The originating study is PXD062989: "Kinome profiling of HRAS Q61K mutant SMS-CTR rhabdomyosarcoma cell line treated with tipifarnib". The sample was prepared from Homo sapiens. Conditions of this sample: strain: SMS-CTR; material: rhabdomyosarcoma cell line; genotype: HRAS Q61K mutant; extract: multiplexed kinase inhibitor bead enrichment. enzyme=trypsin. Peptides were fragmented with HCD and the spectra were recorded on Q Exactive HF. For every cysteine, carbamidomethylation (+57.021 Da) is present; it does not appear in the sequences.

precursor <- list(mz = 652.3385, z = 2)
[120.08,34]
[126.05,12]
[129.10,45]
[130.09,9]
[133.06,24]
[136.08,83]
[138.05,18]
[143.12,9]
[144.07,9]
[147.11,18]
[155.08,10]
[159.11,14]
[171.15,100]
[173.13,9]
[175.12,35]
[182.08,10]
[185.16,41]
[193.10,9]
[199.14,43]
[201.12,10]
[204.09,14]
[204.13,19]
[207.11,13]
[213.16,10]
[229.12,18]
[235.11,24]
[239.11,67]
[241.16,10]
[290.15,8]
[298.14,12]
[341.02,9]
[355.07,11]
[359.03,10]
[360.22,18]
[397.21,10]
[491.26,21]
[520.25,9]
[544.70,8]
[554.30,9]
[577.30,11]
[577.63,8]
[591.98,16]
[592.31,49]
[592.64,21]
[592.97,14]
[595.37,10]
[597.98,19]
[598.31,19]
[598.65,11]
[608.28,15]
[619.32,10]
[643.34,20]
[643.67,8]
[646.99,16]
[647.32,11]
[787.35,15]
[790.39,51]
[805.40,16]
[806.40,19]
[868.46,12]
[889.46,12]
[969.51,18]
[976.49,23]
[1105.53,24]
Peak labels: 171.15 = a2, 790.39 = y8, 129.10 = y1-H2O, 199.14 = b2, 1105.53 = y11, 976.49 = y10, 491.26 = y5, 643.34 = parent-H2O^2, 204.13 = y2, 360.22 = y4, 147.11 = y1, 889.46 = y9, 619.32 = y6, 397.21 = b4-H2O, 130.09 = y1-NH3
Proposed peptide: VVESVGNQMGVGK
Probability correct: 0.99
Modifications: none | Molecular formula: C54H94N16O19S | Calculated monoisotopic mass: 1302.6602 Da | Precursor error: +1.7 ppm | Matched intensity: 33% | Backbone bonds with an ion: 9 of 12 | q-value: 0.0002 | Organism: Homo sapiens | Precursor neutral mass: 1302.662 Da